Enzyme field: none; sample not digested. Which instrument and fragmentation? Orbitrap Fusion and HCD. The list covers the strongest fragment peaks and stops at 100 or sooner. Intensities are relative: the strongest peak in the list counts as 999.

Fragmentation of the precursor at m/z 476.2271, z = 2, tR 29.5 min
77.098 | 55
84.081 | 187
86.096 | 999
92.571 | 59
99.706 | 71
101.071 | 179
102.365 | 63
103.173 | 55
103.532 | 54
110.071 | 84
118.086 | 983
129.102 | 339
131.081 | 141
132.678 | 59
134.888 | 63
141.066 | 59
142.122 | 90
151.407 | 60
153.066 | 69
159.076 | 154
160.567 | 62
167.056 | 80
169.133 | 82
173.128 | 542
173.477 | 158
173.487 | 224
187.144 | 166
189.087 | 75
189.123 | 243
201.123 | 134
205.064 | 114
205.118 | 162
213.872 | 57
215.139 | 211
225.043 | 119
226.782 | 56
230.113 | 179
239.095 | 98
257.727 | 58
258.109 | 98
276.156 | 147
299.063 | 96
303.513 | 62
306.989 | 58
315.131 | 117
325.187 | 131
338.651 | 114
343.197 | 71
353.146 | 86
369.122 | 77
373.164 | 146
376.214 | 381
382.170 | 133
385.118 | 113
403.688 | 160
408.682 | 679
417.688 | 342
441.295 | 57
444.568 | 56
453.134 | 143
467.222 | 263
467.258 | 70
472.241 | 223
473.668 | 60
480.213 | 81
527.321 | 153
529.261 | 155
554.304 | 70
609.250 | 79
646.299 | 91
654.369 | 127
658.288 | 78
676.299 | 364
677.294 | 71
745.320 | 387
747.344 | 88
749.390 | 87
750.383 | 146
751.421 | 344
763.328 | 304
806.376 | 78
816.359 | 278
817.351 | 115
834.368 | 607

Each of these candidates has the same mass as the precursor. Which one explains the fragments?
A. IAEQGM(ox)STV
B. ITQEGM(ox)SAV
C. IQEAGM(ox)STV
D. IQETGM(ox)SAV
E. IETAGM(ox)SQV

Chosen: B (ITQEGM(ox)SAV).

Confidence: secure, 99%
Marked peaks: immonium L/I = 86.10, immonium Q = 101.07, y1 = 118.09, internal-SA-CO = 131.08, internal-SA-H2O = 141.07, internal-SA = 159.08, a2 = 187.14, y2 = 189.12, internal-GM(ox) = 205.06, b2 = 215.14, internal-TQ = 230.11, internal-QE = 258.11, y3 = 276.16, internal-QEG = 315.13, b3-H2O = 325.19, b3 = 343.20, precursor-H2O^2+ = 467.22, b4 = 472.24, y5 = 480.21, b5 = 529.26, y6 = 609.25, b6-H2O = 658.29, b6 = 676.30, b7-H2O = 745.32, b7 = 763.33, a8 = 806.38, b8-H2O = 816.36, b8 = 834.37